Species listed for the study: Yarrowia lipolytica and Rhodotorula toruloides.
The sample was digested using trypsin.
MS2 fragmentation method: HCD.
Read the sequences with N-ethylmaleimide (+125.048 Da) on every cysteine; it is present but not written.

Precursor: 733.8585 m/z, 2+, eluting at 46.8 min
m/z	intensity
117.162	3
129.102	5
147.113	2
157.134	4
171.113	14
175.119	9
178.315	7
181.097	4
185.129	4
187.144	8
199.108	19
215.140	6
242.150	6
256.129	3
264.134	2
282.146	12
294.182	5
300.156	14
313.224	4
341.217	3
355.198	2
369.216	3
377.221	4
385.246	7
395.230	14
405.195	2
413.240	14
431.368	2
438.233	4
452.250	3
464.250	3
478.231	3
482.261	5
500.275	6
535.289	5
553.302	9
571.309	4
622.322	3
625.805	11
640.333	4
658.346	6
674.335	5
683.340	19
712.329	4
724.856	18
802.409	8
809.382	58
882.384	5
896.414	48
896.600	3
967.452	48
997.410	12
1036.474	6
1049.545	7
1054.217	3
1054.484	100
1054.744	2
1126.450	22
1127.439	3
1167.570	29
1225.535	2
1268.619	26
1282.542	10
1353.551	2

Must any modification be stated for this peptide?
Negative.

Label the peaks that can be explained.
175.119 → y1
478.231 → y4
712.329 → y6
809.382 → y7
405.195 → y7^2+
896.414 → y8
967.452 → y9
1054.484 → y10
1167.570 → y11
1268.619 → y12
683.340 → y13^2+
199.108 → b2
300.156 → b3
413.240 → b4
500.275 → b5
571.309 → b6
658.346 → b7
1036.474 → y10-18
625.805 → y12-18^2+
674.335 → y13-18^2+
181.097 → b2-18
282.146 → b3-18
395.230 → b4-18
482.261 → b5-18
553.302 → b6-18
640.333 → b7-18
171.113 → a2
385.246 → a4
724.856 → parent-18^2+
187.144 → int(TL-28)
215.140 → int(TL)
256.129 → int(ASP)

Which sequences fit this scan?
- TPTLSASPSFTSDR [0.99]

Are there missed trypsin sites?
None were missed.

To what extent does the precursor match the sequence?
A theoretical m/z of 733.8597 puts the error at -1.7 ppm.

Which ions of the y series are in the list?
y1, y4, y6, y7, y8, y9, y10, y11, y12 and y13.